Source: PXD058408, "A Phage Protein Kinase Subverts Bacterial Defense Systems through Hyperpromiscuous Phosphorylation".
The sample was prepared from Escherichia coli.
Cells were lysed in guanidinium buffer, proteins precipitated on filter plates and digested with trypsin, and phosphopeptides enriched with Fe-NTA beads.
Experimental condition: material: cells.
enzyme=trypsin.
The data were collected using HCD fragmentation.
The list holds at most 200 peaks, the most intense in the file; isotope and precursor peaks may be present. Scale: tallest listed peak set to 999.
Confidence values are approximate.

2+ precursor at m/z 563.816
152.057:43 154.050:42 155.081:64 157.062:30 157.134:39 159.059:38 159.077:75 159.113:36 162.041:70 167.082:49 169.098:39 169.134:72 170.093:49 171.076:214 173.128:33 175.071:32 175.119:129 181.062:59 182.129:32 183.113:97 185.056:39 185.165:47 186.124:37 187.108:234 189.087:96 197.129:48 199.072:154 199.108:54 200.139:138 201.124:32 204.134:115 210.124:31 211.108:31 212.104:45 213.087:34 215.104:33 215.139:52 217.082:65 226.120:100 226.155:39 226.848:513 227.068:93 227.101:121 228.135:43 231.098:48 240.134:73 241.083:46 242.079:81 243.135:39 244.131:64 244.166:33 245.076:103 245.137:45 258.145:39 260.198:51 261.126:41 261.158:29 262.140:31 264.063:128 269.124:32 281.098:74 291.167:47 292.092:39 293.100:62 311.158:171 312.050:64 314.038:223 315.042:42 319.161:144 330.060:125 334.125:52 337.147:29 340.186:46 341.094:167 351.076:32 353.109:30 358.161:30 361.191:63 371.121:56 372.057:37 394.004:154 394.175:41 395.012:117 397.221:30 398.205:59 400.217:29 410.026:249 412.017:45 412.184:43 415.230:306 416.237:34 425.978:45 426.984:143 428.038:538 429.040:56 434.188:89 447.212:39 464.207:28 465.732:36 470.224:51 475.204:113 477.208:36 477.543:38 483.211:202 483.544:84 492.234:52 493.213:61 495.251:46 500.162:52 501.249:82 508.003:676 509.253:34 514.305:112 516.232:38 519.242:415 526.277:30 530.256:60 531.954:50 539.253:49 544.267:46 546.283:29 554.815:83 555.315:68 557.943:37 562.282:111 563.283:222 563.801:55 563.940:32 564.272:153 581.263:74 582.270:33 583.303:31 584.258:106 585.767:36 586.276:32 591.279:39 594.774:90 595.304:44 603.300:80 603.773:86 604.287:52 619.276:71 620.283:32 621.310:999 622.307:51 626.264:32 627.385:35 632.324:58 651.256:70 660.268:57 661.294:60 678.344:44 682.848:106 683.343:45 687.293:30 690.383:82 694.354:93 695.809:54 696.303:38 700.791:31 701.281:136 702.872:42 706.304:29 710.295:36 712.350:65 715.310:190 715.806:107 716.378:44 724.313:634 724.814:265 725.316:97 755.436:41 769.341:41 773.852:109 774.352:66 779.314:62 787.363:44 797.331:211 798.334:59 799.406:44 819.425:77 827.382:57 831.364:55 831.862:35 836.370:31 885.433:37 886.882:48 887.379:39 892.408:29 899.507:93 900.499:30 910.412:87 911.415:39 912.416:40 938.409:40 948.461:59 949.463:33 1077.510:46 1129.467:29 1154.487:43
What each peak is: y2 +GK at 204.134, y4 +PN at 415.230, y5 +V at 514.305, y6 +I at 627.385, y8 +GA at 755.436, y10 +GS at 899.507, b2 +QV at 228.135, y2-H2O at 186.124, y2-NH3 at 187.108, y4-H2O at 397.221, y4-NH3 at 398.205, b2-H2O at 210.124, b2-NH3 at 211.108, b5-NH3 at 412.184, b6-NH3 at 483.211, a2 at 200.139, precursor-H2O 2+ at 554.815, y4 isotope at 416.237, precursor-H2O 2+ isotope at 555.315
Suggested sequence: QVGSGAIVPNGK (probable, 90%)
Modifications: none
Chemical formula: C48H83N15O16
Theoretical neutral mass: 1125.6142 Da
Cleavages seen: 6 of 11
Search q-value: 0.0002
Neutral mass: 1125.617 Da
Stretches of unproven order: Q1-V2, G3-S4, G5-A6, P9-N10, G11-K12